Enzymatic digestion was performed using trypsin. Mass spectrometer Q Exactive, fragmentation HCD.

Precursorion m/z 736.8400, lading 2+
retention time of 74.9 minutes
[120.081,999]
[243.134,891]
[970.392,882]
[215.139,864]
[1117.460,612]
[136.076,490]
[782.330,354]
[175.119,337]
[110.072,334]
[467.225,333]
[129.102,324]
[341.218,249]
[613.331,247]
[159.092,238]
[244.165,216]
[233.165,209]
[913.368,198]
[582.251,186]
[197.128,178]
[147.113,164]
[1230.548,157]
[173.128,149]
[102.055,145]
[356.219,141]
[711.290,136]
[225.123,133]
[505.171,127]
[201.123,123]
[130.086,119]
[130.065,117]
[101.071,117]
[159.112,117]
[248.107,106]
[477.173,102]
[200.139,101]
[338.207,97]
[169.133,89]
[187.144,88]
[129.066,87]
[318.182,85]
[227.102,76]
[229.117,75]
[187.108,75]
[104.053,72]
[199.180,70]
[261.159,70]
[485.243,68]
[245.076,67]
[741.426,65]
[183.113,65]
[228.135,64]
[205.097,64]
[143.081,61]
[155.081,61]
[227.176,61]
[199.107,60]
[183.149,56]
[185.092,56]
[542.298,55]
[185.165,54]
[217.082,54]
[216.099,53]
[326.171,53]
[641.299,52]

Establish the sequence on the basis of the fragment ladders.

Neutral precursor mass: 1471.665 Da, from m/z 736.8400 at charge 2+.

y ladder, read from the C-terminal end, beginning with water plus a proton (19.018):
y1 175.119: +156.101 = R
y3 467.225: +292.106 = a gap (could be E + Y, in either order)
y4 582.251: +115.026 = D
y5 711.290: +129.039 = E
y6 782.330: +71.040 = A
y7 913.368: +131.038 = M
y8 970.392: +57.024 = G
y9 1117.460: +147.068 = F
y10 1230.548: +113.088 = L/I
Beyond the last y ion, up to the whole peptide (MH+): 242.12 = a gap (could be E + L/I, or K + N, in either order)

Reading the b ions from the N-terminus, with a proton (1.007) as the start:
b2 243.134: +242.127 = a gap (could be E + L/I, or K + N, in either order)
b3 356.219: +113.085 = L/I

Putting the steps together: [242.127]LFGMAED[292.106]R. This is not a full sequence. Each L may be isoleucine.

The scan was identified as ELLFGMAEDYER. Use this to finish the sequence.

Gap 242.127 -> EL (242.127)
Gap 292.106 -> YE (292.106)
Its calculated mass is 1471.665 Da, and the precursor gives 1471.665.

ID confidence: very high
Fragment assignments:
102.055	a1
104.053	imm. M
120.081	imm. F
136.076	imm. Y
175.119	y1
199.180	LL-CO internal
205.097	FG internal
215.139	a2
217.082	ED-CO internal
225.123	b2-H2O
227.176	LL internal
233.165	LF-CO internal
243.134	b2
245.076	ED internal
261.159	LF internal
318.182	LFG internal
338.207	b3-H2O
356.219	b3
467.225	y3
542.298	b5-H2O
582.251	y4
711.290	y5
782.330	y6
913.368	y7
970.392	y8
1117.460	y9
1230.548	y10